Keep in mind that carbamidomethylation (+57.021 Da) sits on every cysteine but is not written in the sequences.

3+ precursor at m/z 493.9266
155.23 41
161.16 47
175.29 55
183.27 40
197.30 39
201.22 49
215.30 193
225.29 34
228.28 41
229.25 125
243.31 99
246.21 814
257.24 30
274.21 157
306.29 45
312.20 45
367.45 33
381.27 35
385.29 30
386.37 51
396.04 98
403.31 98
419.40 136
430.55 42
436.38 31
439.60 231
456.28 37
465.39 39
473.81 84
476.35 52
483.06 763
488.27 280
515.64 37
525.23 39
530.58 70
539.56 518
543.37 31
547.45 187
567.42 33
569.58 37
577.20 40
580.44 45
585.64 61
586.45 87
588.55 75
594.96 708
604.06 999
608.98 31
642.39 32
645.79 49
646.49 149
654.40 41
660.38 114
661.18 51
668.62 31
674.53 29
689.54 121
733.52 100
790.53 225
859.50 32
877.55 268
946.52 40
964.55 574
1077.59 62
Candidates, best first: {"CIELSSGSVKLMR": "firm, 99%"}
Mods: only the fixed ones; Bond coverage: 12 of 12; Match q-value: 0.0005; From protein: Sodium/potassium-transporting ATPase subunit alpha (ATP1A3, A0ABM5ETC5); Location: 463-475; Organism: Pogona vitticeps; Residues the ladder does not order: none
Annotated peaks: y11^2+ (604.06), a2 (246.21), y9^2+ (483.06), y11-H2O^2+ (594.96), y9 (964.55), y10^2+ (539.56), y8 (877.55), y8^2+ (439.60), y7 (790.53), y4 (547.45), b2 (274.21), y5 (646.49), y3 (419.40), y12^2+ (660.38), y6 (733.52), b3 or y11^3+ (403.31), y7^2+ (396.04), y9-H2O^2+ (473.81), y10 (1077.59), y1 (175.29), y2 (306.29), y6^2+ (367.45), b3-H2O (385.29)

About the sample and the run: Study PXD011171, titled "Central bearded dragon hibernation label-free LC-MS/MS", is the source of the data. The sample was obtained from Pogona vitticeps. Protease for the digest: trypsin. Instrument: Orbitrap Fusion Lumos. Fragments were measured at unit resolution, so match them within 0.5 m/z.